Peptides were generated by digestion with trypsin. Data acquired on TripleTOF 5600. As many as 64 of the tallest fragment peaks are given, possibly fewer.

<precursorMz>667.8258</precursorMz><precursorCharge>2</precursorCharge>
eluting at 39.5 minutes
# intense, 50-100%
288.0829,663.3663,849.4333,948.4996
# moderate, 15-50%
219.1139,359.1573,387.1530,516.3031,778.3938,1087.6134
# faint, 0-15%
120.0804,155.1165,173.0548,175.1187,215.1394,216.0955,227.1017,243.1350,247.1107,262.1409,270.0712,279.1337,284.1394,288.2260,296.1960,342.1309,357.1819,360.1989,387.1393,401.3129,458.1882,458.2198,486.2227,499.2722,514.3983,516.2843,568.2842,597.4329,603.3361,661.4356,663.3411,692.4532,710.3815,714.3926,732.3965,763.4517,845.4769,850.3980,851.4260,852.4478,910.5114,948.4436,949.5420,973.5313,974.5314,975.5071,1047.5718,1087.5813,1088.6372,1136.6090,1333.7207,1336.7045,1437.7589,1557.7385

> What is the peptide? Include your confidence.
DGDVVADFPMLR, confident, 99%

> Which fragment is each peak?
mz,ion
175.1187,y1
516.3031,y4
663.3663,y5
778.3938,y6
849.4333,y7
948.4996,y8
1047.5718,y9
173.0548,b2
288.0829,b3
387.1530,b4
486.2227,b5
499.2722,y4-NH3
270.0712,b3-H2O
359.1573,a4
120.0804,imm. F

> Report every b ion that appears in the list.
b2, b3, b4 and b5.

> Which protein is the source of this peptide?
Hypoxia up-regulated protein 1 (HYOU1_1, A0A922LYY7), residues 217 to 228 (shared; other genes: 1).

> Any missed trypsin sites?
No missed sites.